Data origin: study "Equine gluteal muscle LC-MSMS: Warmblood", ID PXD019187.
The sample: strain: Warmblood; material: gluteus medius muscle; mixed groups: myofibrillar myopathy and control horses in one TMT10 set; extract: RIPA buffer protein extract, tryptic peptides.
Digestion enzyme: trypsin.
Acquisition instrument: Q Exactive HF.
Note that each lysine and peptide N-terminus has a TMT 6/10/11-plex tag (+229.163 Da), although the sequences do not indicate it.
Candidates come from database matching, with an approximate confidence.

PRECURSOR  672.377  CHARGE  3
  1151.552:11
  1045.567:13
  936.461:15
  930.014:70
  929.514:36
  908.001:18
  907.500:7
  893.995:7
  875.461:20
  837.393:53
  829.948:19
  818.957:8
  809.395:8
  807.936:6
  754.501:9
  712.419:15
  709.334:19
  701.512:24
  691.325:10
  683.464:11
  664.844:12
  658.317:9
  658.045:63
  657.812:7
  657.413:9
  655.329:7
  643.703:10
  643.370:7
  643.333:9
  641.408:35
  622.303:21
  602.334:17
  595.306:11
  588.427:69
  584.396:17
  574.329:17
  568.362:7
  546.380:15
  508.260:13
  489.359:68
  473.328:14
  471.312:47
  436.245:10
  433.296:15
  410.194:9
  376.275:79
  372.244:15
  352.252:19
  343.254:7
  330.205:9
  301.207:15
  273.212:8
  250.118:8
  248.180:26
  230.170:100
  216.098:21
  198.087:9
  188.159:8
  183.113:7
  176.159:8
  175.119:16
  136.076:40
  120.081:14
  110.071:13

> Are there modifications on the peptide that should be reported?
No, there is none to report.

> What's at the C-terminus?
Residue: lysine (K).

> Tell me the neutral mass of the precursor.
2014.109 Da. Working: subtract the proton mass 1.00728 from the m/z, then multiply by 3.

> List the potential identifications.
YDGGSQVTNYIVLK
Match confidence: 99%
Could also be: n/a

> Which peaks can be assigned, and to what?
136.076 = imm. Y | 230.170 = intact tag | 376.275 = y1 | 489.359 = y2 | 508.260 = b2 | 588.427 = y3 | 622.303 = b4 | 691.325 = b5-H2O | 701.512 = y4 | 709.334 = b5 | 809.395 = a6 | 837.393 = b6 | 936.461 = b7 | 1151.552 = b9

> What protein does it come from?
Titin (TTN, A0A5F5PKC5), residues 27486 to 27499.

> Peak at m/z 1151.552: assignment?
At m/z 1151.552 the ion is b9, which denotes the first 9 residues (YDGGSQVTN), charge 1+.